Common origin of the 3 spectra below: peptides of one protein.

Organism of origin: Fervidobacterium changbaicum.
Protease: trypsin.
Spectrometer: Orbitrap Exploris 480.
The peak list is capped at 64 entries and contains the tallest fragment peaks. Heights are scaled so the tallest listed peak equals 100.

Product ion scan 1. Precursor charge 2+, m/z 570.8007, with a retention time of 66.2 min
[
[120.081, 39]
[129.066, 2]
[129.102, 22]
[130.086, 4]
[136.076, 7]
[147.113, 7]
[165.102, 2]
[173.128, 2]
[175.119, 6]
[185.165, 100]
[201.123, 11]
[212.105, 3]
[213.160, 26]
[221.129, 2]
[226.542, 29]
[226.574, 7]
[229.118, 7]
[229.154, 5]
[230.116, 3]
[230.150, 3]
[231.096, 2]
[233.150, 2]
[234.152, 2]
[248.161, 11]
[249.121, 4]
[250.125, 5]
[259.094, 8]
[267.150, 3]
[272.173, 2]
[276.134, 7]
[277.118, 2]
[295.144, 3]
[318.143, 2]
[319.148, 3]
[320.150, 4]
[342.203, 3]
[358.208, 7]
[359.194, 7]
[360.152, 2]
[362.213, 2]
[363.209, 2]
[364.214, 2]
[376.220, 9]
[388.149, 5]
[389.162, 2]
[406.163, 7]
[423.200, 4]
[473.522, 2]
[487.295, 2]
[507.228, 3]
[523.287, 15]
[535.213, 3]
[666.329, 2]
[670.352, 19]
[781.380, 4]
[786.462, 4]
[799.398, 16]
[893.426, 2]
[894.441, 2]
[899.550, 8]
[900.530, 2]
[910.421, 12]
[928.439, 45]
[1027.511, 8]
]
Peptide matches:
* LVEEFFQTK: secure, 99%
Assigned peaks:
185.17	a2
928.44	y7
120.08	imm(F)
213.16	b2
129.10	y1-H2O
670.35	y5
799.40	y6
523.29	y4
910.42	y7-H2O
248.16	y2
201.12	internal VE-CO
376.22	y3
1027.51	y8
259.09	internal EE
359.19	y3-NH3
147.11	y1
358.21	y3-H2O
406.16	internal EEF
229.12	internal VE
276.13	internal FQ
388.15	internal EEF-H2O
130.09	y1-NH3
249.12	internal EF-CO
423.20	internal FFQ
781.38	y6-H2O
267.15	internal FF-CO
230.12	internal QT
212.11	internal QT-H2O
295.14	internal FF
342.20	b3
230.15	y2-H2O
277.12	internal EF
231.10	internal EE-CO

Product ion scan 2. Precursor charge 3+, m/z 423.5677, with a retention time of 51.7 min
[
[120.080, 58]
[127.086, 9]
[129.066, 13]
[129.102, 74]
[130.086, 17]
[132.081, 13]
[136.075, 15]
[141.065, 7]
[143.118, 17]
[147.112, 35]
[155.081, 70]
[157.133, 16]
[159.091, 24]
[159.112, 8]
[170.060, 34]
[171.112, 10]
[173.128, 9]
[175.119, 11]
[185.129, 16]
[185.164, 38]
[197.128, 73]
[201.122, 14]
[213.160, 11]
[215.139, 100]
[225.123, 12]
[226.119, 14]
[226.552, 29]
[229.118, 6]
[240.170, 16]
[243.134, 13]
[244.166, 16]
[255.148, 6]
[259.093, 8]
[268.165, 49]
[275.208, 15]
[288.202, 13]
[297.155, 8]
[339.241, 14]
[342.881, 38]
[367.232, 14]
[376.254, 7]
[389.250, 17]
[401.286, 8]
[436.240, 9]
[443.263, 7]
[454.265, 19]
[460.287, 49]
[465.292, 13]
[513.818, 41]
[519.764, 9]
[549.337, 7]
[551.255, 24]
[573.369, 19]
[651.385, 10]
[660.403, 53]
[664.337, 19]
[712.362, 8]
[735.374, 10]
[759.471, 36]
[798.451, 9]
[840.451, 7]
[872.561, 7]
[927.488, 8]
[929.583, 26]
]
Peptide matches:
* LVEEFFQTKK: secure, 99%
Assigned peaks:
129.10	y1-H2O
120.08	imm(F)
185.16	a2
147.11	y1
130.09	y1-NH3
275.21	y2
213.16	b2
651.39	y5
519.76	y8-H2O^2+
798.45	y6
927.49	y7
376.25	y3
Further peaks fit a co-eluting peptide: ELPGIVSIANKK, 3+, precursor 423.59. Ions: b2 243.13, y3 389.25, y4 460.29, y5 573.37, y6 660.40, y7 759.47, y8 872.56, y9 929.58

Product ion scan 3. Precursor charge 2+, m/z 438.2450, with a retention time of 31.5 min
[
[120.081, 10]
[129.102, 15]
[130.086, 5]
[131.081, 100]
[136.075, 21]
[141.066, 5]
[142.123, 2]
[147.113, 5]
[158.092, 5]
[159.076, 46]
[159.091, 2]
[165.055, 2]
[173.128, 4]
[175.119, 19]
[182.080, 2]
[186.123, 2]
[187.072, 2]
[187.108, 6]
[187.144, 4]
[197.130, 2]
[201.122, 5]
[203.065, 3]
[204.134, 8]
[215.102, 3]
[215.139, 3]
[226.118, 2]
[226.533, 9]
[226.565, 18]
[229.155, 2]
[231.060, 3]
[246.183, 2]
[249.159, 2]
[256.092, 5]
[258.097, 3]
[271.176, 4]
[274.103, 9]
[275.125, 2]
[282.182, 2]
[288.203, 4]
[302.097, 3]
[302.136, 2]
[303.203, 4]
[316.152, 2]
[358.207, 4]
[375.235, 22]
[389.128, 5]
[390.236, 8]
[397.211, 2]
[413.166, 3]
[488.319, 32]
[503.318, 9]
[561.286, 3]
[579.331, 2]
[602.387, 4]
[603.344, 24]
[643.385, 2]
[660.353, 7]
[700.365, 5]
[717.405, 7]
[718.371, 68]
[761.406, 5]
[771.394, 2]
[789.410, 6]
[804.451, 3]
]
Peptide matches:
* ASDVLSVGK: secure, 99%
Assigned peaks:
131.08	a2
159.08	b2
129.10	y1-H2O
274.10	b3
503.32	y5
390.24	y4
204.13	y2
187.11	y2-NH3
256.09	b3-H2O
147.11	y1
141.07	b2-H2O
130.09	y1-NH3
303.20	y3
602.39	y6
804.45	y8
186.12	y2-H2O
302.14	internal SDV
Further peaks fit a co-eluting peptide: SADDISLR, 2+, precursor 438.72. Ions: y1 175.12, y2 288.20, y3 375.24, b4 389.13, y4 488.32, y5 603.34, y6 718.37, y7 789.41

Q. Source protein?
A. 4-hydroxy-3-methylbut-2-enyl diphosphate reductase (ispH, A0ABX5QSK3).

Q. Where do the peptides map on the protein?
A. LVEEFFQTK (491-499), LVEEFFQTKK (491-500), ASDVLSVGK (542-550).

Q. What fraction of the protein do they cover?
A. 19 of 866 residues, which is 2%.